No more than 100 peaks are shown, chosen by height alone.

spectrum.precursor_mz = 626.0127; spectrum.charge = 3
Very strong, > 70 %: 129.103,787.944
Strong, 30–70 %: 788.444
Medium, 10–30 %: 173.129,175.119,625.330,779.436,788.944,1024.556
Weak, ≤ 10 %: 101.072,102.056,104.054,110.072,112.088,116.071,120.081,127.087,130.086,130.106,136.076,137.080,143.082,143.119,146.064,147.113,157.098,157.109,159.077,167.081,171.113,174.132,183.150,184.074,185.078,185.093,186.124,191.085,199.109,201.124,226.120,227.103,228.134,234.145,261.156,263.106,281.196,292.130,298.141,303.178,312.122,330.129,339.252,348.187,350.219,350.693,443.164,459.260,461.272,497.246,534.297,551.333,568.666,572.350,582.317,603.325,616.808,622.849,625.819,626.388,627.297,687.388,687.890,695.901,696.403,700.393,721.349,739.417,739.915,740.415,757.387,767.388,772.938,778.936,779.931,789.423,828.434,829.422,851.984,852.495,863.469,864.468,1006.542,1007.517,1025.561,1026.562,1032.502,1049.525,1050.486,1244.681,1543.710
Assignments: y1+ +R = 175.119; y2+ +Q = 303.178; y6+ = 603.325; y7++ +P = 350.693; y9+ +AG = 828.434; y11+ +PV = 1024.556; y14++ +PIR = 695.901; y15++ +S = 739.417; y16++ +P = 787.944; y17++ +K = 851.984; y1-H2O+ = 157.109; y11-H2O+ = 1006.542; y12-NH3++ = 582.317; y14-NH3++ = 687.388; y16-H2O++ = 778.936; y16-NH3++ = 779.436; a1+ = 146.064; int. GV-CO = 129.103; int. VA-CO = 143.119; int. GV = 157.098; int. PS-H2O = 167.081; int. VA = 171.113; int. PS = 185.093; int. AGP = 226.120; int. VQ = 228.134; int. PSPIR = 551.333; immonium Q = 101.072; immonium M = 104.054; immonium R-NH3 = 112.088; int. GV-CO M+1 = 130.106; y14-NH3++ M+1 = 687.890; y14++ M+1 = 696.403; y15++ M+1 = 739.915; y15++ M+2 = 740.415; y16-NH3++ M+1 = 779.931; y16++ M+1 = 788.444; y16++ M+2 = 788.944; y11+ M+1 = 1025.561; y11+ M+2 = 1026.562
Ranked matches: {"(ac)-MKPSPIRPVAGPGSGVQR": "99%"}
Modifications: acetylation on the N-terminus | Mass error: +0.7 ppm | Cleavages seen: 10 of 17 | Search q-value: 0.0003 | From protein: Uncharacterized protein (NCU16676, U9WGV9) | Protein's organism: Neurospora crassa | Order taken from the database: P5-R7, P8-V9, A10-G11, G13-V16

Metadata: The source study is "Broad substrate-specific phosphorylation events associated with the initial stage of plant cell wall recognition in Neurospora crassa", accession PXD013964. The sample was obtained from Neurospora crassa. Experimental condition: strain: FGSC 2489; genotype: wild type; medium: Vogel's salts, pre-grown on 2% sucrose; treatment: D-xylose; dose: 2 mM; time: 2 minute. Digest: trypsin. Instrument: Q Exactive.